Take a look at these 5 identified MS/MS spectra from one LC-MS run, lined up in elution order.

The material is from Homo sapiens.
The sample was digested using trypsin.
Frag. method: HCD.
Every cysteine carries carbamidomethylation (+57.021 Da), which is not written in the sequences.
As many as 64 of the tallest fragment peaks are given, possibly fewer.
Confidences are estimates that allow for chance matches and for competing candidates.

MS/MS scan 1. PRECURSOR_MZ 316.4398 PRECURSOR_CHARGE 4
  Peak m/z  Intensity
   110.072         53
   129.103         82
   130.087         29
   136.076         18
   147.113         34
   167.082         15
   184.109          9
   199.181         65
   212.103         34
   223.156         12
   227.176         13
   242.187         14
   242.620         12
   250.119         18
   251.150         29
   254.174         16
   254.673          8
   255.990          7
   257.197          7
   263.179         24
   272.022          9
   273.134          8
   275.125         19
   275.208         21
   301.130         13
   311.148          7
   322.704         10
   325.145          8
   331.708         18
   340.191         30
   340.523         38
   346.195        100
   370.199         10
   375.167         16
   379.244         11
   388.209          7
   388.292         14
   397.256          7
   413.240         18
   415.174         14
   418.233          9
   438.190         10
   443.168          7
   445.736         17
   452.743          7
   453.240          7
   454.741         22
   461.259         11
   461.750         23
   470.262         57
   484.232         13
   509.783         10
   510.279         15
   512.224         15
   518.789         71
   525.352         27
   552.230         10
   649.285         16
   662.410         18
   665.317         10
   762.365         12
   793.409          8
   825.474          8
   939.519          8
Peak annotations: 147.113 y1 +K, 275.208 y2 +K, 388.292 y3 +L, 525.352 y4 +H, 263.179 y4(2+), 662.410 y5 +H, 331.708 y5(2+), 825.474 y6 +Y, 413.240 y6(2+), 939.519 y7 +N, 470.262 y7(2+), 518.789 y8(2+) +P, 346.195 y8(3+), 227.176 b2 +IL, 129.103 y1-H2O, 130.087 y1-NH3, 257.197 y2-H2O, 461.750 y7-NH3(2+), 510.279 y8-NH3(2+), 199.181 a2, 184.109 internal PN-CO, 212.103 internal PN, 223.156 internal HL-CO, 242.187 internal LK, 251.150 internal HL, 273.134 internal YH-CO, 275.125 internal HH, 301.130 internal YH, 375.167 internal PNY, 379.244 internal HLK, 388.209 internal HHL, 415.174 internal NYH, 438.190 internal YHH, 512.224 internal PNYH, 552.230 internal NYHH, 649.285 internal PNYHH, 762.365 internal PNYHHL, 110.072 immonium H, 136.076 immonium Y
Ranking:
  ILPNYHHLKK | confident

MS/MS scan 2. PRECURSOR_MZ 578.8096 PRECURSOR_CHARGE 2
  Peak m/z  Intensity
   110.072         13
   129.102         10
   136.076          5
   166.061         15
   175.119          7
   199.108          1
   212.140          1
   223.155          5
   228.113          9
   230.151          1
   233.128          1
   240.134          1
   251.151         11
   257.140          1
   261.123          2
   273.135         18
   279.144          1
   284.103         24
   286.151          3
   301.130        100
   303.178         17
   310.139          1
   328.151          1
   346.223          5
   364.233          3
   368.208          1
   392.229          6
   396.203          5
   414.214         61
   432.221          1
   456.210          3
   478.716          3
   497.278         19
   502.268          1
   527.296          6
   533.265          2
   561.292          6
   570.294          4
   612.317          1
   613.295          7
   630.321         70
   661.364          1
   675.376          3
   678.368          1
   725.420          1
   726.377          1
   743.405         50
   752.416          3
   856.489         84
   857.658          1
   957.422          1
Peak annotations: 175.119 y1 +R, 303.178 y2 +Q, 432.221 y3 +E, 533.265 y4 +T, 630.321 y5 +P, 743.405 y6 +L, 856.489 y7 +L, 497.278 y8(2+) +H, 301.130 b2 +YH, 414.214 b3 +L, 527.296 b4 +L, 286.151 y2-NH3, 613.295 y5-NH3, 726.377 y6-NH3, 396.203 b3-H2O, 273.135 a2, 570.294 precursor-NH3(2+), 199.108 internal PT, 223.155 internal HL-CO, 251.151 internal HL, 310.139 internal PTE-H2O, 328.151 internal PTE, 364.233 internal HLL, 456.210 internal PTEQ, 110.072 immonium H, 136.076 immonium Y
Ranking:
  YHLLPTEQR | confident

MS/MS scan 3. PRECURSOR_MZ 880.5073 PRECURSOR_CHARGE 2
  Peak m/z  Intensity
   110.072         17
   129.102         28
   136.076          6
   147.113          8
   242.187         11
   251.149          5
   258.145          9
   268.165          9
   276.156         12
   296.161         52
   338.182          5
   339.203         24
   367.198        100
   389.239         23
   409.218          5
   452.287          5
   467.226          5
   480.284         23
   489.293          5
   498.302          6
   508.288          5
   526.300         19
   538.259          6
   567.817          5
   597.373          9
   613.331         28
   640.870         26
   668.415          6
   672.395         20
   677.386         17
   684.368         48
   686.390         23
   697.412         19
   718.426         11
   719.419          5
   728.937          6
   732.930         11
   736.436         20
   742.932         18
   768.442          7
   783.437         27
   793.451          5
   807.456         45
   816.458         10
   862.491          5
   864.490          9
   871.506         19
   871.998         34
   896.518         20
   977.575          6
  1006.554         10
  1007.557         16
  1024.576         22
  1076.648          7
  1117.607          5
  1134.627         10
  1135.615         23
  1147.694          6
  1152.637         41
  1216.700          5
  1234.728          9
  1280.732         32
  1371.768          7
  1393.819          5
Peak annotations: 147.113 y1 +K, 276.156 y2 +E, 389.239 y3 +L, 526.300 y4 +H, 613.331 y5 +S, 684.368 y6 +A, 783.437 y7 +V, 896.518 y8 +L, 1024.576 y9 +Q, 1152.637 y10 +Q, 1280.732 y11 +K, 640.870 y11(2+), 1393.819 y12 +L, 697.412 y12(2+), 732.930 y13(2+) +A, 296.161 b3 +(-17.03)-QLA, 367.198 b4 +A, 480.284 b5 +L, 736.436 b7 +KQ, 864.490 b8 +Q, 977.575 b9 +L, 489.293 b9(2+), 1076.648 b10 +V, 1147.694 b11 +A, 1234.728 b12 +S, 1371.768 b13 +H, 686.390 b13(2+), 742.932 b14(2+) +L, 807.456 b15(2+) +E, 129.102 y1-H2O, 258.145 y2-H2O, 508.288 y4-H2O, 1007.557 y9-NH3, 1134.627 y10-H2O, 1135.615 y10-NH3, 567.817 y10-H2O(2+), 718.426 b7-H2O, 1216.700 b12-H2O, 677.386 b13-H2O(2+), 268.165 a3, 339.203 a4, 452.287 a5, 871.506 precursor-H2O(2+), 871.998 precursor-NH3(2+), 242.187 internal LK, 251.149 internal HL, 338.182 internal SHL, 409.218 internal ASHL, 467.226 internal SHLE, 498.302 internal LKQQ, 110.072 immonium H
Ranking:
  (-17.03)-QLAALKQQLVASHLEK | confident

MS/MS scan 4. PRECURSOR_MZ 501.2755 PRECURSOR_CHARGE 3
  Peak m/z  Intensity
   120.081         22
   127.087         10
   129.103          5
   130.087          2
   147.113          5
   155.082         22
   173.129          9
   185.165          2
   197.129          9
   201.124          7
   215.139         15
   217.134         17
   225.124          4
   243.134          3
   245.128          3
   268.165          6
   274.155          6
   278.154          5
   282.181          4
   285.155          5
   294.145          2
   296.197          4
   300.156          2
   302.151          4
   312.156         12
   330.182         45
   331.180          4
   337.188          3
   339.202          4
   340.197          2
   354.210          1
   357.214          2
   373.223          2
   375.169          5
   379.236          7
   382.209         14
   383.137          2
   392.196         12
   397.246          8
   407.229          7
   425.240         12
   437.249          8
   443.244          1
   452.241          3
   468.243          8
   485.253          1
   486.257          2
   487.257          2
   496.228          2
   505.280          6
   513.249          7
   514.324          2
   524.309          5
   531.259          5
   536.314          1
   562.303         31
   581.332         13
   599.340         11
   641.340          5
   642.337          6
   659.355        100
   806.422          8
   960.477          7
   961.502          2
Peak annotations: 147.113 y1 +K, 278.154 y2 +M, 392.196 y3 +N, 505.280 y4 +L, 562.303 y5 +G, 659.355 y6 +P, 330.182 y6(2+), 806.422 y7 +F, 452.241 y8(2+) +P, 243.134 b2 +EL, 599.340 b6, 129.103 y1-H2O, 130.087 y1-NH3, 375.169 y3-NH3, 225.124 b2-H2O, 312.156 b3-H2O, 425.240 b4-H2O, 524.309 b5-H2O, 581.332 b6-H2O, 215.139 a2, 127.087 internal GP-CO, 155.082 internal GP, 173.129 internal LS-CO, 201.124 internal LS, 217.134 internal PF-CO, 245.128 internal PF, 268.165 internal PGL, 285.155 internal GLN, 302.151 internal GPF, 357.214 internal SLVG, 382.209 internal PGLN, 513.249 internal PGLNM, 120.081 immonium F
Ranking:
  ELSLVGPFPGLNMK | confident

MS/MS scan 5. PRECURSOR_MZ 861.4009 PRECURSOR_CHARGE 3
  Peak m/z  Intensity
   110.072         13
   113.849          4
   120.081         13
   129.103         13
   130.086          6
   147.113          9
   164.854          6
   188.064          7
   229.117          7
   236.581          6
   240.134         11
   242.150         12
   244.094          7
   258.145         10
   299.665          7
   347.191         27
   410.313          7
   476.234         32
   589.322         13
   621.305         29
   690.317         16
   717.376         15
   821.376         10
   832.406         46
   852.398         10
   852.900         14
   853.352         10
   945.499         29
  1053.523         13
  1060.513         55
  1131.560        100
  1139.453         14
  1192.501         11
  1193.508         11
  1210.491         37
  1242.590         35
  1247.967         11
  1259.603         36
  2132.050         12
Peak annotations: 147.113 y1 +K, 347.191 y3 +AE, 476.234 y4 +E, 589.322 y5 +L, 717.376 y6 +Q, 832.406 y7 +D, 945.499 y8 +I, 1060.513 y9 +D, 1131.560 y10 +A, 1259.603 y11 +Q, 258.145 b2 +EK, 1139.453 b9, 1210.491 b10 +A, 129.103 y1-H2O, 130.086 y1-NH3, 1242.590 y11-NH3, 621.305 y11-H2O(2+), 240.134 b2-H2O, 1192.501 b10-H2O, 229.117 internal DI, 242.150 internal LQ, 244.094 internal DQ, 120.081 immonium F, 1193.508 b10-H2O iso1
Ranking:
  EKEFEETMDALQADIDQLEAEK | confident